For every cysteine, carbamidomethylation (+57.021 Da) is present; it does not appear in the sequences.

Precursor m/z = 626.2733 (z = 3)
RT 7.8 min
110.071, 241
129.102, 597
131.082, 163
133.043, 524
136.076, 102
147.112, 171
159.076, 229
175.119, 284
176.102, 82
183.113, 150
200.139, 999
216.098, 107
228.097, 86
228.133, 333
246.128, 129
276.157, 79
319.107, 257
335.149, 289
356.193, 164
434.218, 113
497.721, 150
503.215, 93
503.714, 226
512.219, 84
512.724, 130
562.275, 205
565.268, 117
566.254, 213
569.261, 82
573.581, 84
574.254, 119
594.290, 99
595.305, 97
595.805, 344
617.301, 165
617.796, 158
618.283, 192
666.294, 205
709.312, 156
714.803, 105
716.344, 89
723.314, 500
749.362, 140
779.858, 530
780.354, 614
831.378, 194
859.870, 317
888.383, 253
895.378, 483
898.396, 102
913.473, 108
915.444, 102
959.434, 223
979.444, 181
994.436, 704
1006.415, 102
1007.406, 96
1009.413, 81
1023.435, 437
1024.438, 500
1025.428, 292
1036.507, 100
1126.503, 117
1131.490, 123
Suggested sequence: TGCLNAEHPDSYGHYR
Confidence: 0.99
Bonds covered: 8 of 15
Order not shown by the fragments: A6-E7, P9-Y15
What each peak is:
m/z 110.07: imm(H)
m/z 131.08: a2
m/z 133.04: imm(C(cam))
m/z 136.08: imm(Y)
m/z 159.08: b2
m/z 175.12: y1
m/z 319.11: b3
m/z 497.72: y8(2+)
m/z 566.25: y9(2+)
m/z 573.58: y14(3+)
m/z 666.29: y11(2+)
m/z 714.80: y12-NH3(2+)
m/z 723.31: y12(2+)
m/z 779.86: y13(2+)
m/z 859.87: y14(2+)
m/z 888.38: y15(2+)
m/z 994.44: y8
m/z 1131.49: y9
Likely co-fragmented peptide: NLQDAM[Oxidation]QVCR [z=2] - b2 228.13, y2 335.15, b3 356.19, y3 434.22, y4 562.28, y5 709.31, y6 780.35, y7 895.38, y8 1023.44

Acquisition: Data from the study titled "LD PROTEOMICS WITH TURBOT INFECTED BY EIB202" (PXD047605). The biological source of the sample is Scophthalmus maximus. Proteolysis was carried out with trypsin. Spectra were recorded on Q Exactive HF using HCD fragmentation.